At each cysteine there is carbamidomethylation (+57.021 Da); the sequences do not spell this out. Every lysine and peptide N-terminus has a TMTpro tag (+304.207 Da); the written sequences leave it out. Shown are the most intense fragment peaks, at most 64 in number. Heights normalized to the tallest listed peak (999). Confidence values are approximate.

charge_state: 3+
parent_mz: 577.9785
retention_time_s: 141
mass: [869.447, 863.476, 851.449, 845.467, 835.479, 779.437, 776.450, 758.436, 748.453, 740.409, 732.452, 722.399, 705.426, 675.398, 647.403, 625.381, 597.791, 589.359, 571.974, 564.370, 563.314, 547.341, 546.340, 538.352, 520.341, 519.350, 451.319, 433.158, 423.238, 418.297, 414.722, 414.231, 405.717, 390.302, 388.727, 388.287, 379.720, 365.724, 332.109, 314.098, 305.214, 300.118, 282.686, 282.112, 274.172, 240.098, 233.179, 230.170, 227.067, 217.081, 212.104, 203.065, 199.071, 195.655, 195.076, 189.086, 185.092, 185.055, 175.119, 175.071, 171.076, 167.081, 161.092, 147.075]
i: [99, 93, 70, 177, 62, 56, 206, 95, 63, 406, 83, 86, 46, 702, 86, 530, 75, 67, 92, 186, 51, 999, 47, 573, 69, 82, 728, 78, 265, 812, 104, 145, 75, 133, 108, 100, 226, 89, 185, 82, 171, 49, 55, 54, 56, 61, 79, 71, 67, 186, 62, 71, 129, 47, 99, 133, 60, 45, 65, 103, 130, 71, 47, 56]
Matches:
- LEQTSEDSSK [99%]
Modifications: only the fixed ones
Calculated mass: 1730.9184 Da
Matched intensity: 74%
Bond coverage: 9 of 9
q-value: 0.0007
Protein's organism: Homo sapiens
Peak identities: 451.319 = y(1) | 538.352 = y(2) | 625.381 = y(3) | 740.409 = y(4) | 869.447 = y(5) | 418.297 = b(1) | 547.341 = b(2) | 675.398 = b(3) | 776.450 = b(4) | 863.476 = b(5) | 520.341 = y(2)-H2O | 722.399 = y(4)-H2O | 851.449 = y(5)-H2O | 758.436 = b(4)-H2O | 845.467 = b(5)-H2O | 390.302 = a(1) | 519.350 = a(2) | 647.403 = a(3) | 748.453 = a(4) | 835.479 = a(5) | 571.974 = parent-H2O+++ | 147.075 = internal SS-CO | 161.092 = internal TS-CO | 171.076 = internal TS-H2O | 175.071 = internal SS | 185.055 = internal DS-H2O | 189.086 = internal TS | 199.071 = internal SE-H2O | 203.065 = internal DS | 217.081 = internal SE | 314.098 = internal SED-H2O | 332.109 = internal SED | 433.158 = internal TSED | 305.214 = tag ion

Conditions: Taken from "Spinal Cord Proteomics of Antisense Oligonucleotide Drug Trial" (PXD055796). Source organism: Homo sapiens. The sample: run type: fraction series; material: spinal cord tissue; extract: high-pH reversed-phase peptide fraction; fraction: 54. Protein digestion was performed with trypsin. Mass spectrometer Orbitrap Astral, fragmentation HCD.